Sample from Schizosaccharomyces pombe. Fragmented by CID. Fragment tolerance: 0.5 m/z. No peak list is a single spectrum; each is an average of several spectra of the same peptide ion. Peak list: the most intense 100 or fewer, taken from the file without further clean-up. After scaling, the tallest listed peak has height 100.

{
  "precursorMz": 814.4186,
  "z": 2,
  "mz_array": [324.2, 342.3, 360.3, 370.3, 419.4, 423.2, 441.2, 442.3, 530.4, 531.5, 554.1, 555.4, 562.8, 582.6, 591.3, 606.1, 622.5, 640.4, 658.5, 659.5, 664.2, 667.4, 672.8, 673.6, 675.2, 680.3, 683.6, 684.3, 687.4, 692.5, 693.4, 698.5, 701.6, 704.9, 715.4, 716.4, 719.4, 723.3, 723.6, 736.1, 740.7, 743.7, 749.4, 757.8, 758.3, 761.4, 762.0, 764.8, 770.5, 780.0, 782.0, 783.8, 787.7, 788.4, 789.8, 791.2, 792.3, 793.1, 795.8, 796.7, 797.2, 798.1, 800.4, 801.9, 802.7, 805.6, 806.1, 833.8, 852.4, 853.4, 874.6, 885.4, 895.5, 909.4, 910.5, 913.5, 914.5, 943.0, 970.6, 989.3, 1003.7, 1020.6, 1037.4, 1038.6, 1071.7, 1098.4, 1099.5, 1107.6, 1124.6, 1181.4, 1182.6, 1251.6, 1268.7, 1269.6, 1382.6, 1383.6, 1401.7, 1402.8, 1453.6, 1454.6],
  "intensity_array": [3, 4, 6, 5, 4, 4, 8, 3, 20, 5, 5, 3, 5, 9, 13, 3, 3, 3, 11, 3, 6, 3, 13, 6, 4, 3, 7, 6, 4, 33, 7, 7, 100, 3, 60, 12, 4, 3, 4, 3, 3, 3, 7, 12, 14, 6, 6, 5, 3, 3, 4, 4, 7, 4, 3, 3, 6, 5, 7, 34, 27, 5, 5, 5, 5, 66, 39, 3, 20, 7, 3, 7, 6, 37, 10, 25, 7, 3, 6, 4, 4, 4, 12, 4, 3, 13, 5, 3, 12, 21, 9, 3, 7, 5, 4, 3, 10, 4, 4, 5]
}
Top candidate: IIGYGSQGHGQGLNAR (0.99)
PTMs: none
From protein: Probable ketol-acid reductoisomerase, mitochondrial (ilv5, P78827)
Position in protein: 89-104
Organism: Schizosaccharomyces pombe
Peaks accounted for: y3+ = 360.3 | y5+ = 530.4 | y5+ iso1 = 531.5 | b6+ = 591.3 | y6-H2O+ = 640.4 | y6+ = 658.5 | y6+ iso1 = 659.5 | y13++ = 672.8 | y14++ = 701.6 | y7+ = 715.4 | y7+ iso1 = 716.4 | b7+ = 719.4 | y15++ = 757.8 | precursor-H2O++ = 805.6 | y8+ = 852.4 | y8+ iso1 = 853.4 | b9-H2O+ = 895.5 | y9+ = 909.4 | y9+ iso1 = 910.5 | b9+ = 913.5 | b9+ iso1 = 914.5 | b10+ = 970.6 | y10+ = 1037.4 | y10+ iso1 = 1038.6 | b11+ = 1098.4 | b11+ iso1 = 1099.5 | y11-NH3+ = 1107.6 | y11+ = 1124.6 | y12+ = 1181.4 | y12+ iso1 = 1182.6 | b13-NH3+ = 1251.6 | b13+ = 1268.7 | b13+ iso1 = 1269.6 | b14+ = 1382.6 | y14+ = 1401.7 | y14+ iso1 = 1402.8 | b15+ = 1453.6